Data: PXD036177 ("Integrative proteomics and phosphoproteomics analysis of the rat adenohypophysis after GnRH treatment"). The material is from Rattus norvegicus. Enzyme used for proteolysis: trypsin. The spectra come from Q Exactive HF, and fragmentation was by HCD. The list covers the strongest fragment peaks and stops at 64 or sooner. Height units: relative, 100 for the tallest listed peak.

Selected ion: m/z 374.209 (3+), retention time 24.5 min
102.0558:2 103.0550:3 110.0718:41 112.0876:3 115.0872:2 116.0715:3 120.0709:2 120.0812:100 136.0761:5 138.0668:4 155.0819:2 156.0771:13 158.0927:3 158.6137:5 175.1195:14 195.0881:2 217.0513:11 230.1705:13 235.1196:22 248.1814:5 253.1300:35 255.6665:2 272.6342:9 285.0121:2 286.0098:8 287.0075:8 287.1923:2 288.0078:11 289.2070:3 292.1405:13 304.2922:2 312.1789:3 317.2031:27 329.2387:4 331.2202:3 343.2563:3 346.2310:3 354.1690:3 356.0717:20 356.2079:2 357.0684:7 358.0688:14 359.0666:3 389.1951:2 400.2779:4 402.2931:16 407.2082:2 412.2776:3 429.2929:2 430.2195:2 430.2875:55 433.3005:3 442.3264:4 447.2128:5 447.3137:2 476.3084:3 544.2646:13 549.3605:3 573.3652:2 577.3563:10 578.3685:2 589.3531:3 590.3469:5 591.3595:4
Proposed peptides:
1) [+229.1629]-SLFPGHPH (98%)
Modifications: a TMT 6/10/11-plex tag on the N-terminus | Formula: C50[13C]4H78N13[15N]O12 | Intensity explained: 67% | Backbone bonds with an ion: 6 of 7 | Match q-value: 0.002 | Taxon: Rattus norvegicus | Termini: one end was not made by the enzyme | Residues the ladder does not order: G5-H6
Explained peaks: 110.0718 is immonium H | 120.0812 is immonium F | 138.0668 is y1-18 | 155.0819 is int. PG | 156.0771 is y1 | 195.0881 is int. GH | 230.1705 is tag ion | 235.1196 is y2-18 | 253.1300 is y2 | 272.6342 is y5^2+ | 289.2070 is a1 | 292.1405 is int. PGH | 317.2031 is b1 | 389.1951 is int. PGHP | 402.2931 is a2 | 412.2776 is b2-18 | 430.2875 is b2 | 447.2128 is y4 | 544.2646 is y5 | 549.3605 is a3 | 577.3563 is b3